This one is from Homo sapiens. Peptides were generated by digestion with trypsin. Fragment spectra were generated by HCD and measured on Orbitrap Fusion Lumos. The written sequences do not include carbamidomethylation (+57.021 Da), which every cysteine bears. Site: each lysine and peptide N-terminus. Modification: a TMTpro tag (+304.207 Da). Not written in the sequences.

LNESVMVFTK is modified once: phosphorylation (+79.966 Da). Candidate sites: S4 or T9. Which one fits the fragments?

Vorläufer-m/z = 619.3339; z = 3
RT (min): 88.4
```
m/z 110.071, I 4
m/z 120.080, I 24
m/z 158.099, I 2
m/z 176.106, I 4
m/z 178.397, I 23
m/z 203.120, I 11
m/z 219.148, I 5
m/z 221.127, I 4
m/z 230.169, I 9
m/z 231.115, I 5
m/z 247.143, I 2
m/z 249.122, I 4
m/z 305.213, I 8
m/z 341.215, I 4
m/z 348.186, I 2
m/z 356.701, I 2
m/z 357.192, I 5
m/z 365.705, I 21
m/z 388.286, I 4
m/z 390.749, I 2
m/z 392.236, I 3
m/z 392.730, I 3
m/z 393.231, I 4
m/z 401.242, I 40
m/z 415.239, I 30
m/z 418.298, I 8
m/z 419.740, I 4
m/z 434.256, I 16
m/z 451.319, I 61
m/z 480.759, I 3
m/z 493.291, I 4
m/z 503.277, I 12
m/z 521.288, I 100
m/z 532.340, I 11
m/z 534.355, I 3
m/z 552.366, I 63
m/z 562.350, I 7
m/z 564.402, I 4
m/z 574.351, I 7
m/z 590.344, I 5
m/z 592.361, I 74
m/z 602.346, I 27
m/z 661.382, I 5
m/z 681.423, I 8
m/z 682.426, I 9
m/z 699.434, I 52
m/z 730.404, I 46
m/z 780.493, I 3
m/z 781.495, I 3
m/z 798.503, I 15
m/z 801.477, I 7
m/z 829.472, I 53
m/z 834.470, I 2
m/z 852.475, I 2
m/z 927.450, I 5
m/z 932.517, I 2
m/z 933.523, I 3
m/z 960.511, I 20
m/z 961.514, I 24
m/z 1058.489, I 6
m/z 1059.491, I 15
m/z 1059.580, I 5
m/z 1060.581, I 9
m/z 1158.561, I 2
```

Compatible with y2 at 552.366, y3 at 699.434 and y4 at 798.503: S4. Not compatible: T9. The residue carrying it is S4: LNES[Phospho]VMVFTK.

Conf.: very strong, 99%
Peaks accounted for: 120.080: F immonium; 203.120: VM-CO internal; 219.148: VF-CO internal; 221.127: FT-CO internal; 231.115: VM internal; 247.143: VF internal; 249.122: FT internal; 305.213: cleaved tag; 341.215: y3-H2O^2; 390.749: y4-H2O^2; 418.298: b1; 451.319: y1; 532.340: b2; 534.355: y2-H2O; 552.366: y2; 661.382: b3; 681.423: y3-H2O; 699.434: y3; 730.404: b4-H3PO4; 780.493: y4-H2O; 798.503: y4; 829.472: b5-H3PO4; 927.450: b5; 960.511: b6-H3PO4; 961.514: b6-H3PO4 iso1; 1058.489: b6; 1059.580: b7-H3PO4